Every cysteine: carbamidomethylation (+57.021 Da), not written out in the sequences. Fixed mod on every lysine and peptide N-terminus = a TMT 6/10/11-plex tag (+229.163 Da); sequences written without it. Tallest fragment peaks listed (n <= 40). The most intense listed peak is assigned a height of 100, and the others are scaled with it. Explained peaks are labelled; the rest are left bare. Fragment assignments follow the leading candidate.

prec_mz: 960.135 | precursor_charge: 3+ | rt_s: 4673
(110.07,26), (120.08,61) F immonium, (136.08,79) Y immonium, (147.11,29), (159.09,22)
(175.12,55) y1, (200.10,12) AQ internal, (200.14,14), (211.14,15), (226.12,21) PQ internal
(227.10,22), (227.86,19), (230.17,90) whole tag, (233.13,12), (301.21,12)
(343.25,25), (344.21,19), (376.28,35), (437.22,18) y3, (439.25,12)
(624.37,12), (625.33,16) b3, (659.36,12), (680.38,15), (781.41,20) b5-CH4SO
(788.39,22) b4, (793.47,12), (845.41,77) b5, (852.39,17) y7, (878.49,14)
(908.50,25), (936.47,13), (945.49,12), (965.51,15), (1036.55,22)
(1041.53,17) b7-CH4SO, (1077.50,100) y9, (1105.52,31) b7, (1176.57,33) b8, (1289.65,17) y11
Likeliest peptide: M(ox)FTYGPYAQDGILVPQSNVDFDR, 90%
Intensity explained: 62%; Cleavages seen: 10 of 22; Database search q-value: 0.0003; Precursor neutral mass: 2877.383 Da; Stretches of unproven order: M1-T3, P6-Y7, Q9-I12, L13-V14, P15-Q16, S17-D20, F21-D22

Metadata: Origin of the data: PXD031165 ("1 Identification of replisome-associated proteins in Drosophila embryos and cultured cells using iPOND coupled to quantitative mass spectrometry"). Sample organism: Drosophila melanogaster. Sample details: extract: iPOND streptavidin pull-down of EdU-labelled nascent chromatin; multiplexed conditions: EdU pulse and thymidine chase replicates. The protein sample was treated with trypsin for digestion. Ion dissociation was performed by HCD.